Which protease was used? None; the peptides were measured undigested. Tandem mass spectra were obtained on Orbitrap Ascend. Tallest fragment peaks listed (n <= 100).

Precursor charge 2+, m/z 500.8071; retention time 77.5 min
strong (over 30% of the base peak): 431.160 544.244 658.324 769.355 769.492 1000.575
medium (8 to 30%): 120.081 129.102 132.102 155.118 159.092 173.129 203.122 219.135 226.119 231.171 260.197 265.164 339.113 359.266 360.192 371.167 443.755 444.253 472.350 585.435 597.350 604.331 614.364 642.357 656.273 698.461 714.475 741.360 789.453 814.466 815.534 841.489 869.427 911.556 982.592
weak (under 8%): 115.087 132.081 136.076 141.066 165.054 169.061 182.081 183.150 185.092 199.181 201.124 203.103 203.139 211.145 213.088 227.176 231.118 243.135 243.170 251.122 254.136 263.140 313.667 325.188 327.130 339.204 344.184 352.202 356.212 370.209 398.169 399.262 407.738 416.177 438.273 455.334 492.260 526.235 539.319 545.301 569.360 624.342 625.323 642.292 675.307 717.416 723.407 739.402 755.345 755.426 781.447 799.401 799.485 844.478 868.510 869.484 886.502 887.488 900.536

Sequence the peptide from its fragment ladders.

From precursor m/z 500.8071 and charge 2+, the neutral mass comes to 999.600 Da.

y-ion ladder, read starting at the C-terminus, from H2O plus a proton (19.018):
y1 132.102: +113.084 = L/I
y2 260.197: +128.095 = K
y3 359.266: +99.069 = V
y4 472.350: +113.084 = L/I
y5 585.435: +113.085 = L/I
y6 714.475: +129.040 = E
Subtracting the last y ion from MH+: 286.13 = residues not identified by this step

What the steps support is {286.13}ELLVKL; they leave the rest open. L stands for leucine or isoleucine, which have the same mass.

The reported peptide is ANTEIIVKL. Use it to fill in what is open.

286.13 = ANT (calculated 286.128)
Its calculated mass is 999.596 Da, and the precursor gives 999.600.

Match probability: 0.99
Peak annotations: 132.102 is y1, 260.197 is y2, 585.435 is y5, 911.556 is y8-H2O, 359.266 is y3, 472.350 is y4, 714.475 is y6, 399.262 is y7-H2O²⁺, 169.061 is b2-NH3, 624.342 is b6-H2O, 723.407 is b7-H2O, 625.323 is b6-NH3, 398.169 is b4-H2O, 243.170 is y2-NH3, 416.177 is b4
Looks chimeric with: VMAPRTVLL (2+), giving 231.118 is b2, 698.461 is y6, 755.426 is b7, 769.492 is y7, 868.510 is b8, 900.536 is y8